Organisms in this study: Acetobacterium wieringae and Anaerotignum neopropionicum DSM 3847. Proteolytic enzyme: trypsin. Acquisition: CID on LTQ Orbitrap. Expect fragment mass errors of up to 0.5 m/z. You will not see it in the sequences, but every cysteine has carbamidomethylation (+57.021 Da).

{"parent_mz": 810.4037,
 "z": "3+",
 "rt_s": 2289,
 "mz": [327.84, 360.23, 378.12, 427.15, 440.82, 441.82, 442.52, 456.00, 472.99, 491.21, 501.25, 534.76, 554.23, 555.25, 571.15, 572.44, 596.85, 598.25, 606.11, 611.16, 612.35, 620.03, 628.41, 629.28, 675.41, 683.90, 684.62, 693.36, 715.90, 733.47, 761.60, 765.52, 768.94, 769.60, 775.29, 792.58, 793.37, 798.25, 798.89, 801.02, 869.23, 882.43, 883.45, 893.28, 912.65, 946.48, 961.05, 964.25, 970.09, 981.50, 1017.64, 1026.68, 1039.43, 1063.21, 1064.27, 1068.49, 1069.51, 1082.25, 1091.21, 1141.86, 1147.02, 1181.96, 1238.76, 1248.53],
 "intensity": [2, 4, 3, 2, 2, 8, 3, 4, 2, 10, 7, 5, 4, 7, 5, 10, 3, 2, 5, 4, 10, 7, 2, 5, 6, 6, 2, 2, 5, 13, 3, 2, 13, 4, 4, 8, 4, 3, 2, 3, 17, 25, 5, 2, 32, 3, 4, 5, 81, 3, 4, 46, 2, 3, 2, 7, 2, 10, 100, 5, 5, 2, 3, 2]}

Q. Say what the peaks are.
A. b3-H2O 360.23; b3 378.12; y8^2 441.82; b4 491.21; y5 501.25; b5 606.11; y12^2 620.03; y13^2 683.90; b6 693.36; y14^2 733.47; y15^2 768.94; y17^2 869.23; y8 882.43; y8 13C 883.45; b8 893.28; y18^2 912.65; b9-H2O 946.48; y19^2 970.09; y9 981.50; y20^2 1026.68; y10 1068.49; y10 13C 1069.51; y21-H2O^2 1082.25; y21^2 1091.21; y12 1238.76; b12 1248.53

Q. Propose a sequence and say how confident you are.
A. FTELDSEAAVQGISVPFHPGAEK
Confidence in the match: near certain
Other contenders: n/a

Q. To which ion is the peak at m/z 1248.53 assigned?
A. The ion b12 accounts for m/z 1248.53: the first 12 residues (FTELDSEAAVQG), charge 1+.

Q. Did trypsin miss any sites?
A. None present.

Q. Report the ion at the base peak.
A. The peak at m/z 1091.21 belongs to y21^2, i.e. the last 21 residues (ELDSEAAVQGISVPFHPGAEK), charge 2+.

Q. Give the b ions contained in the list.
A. b3, b4, b5, b6, b8 and b12.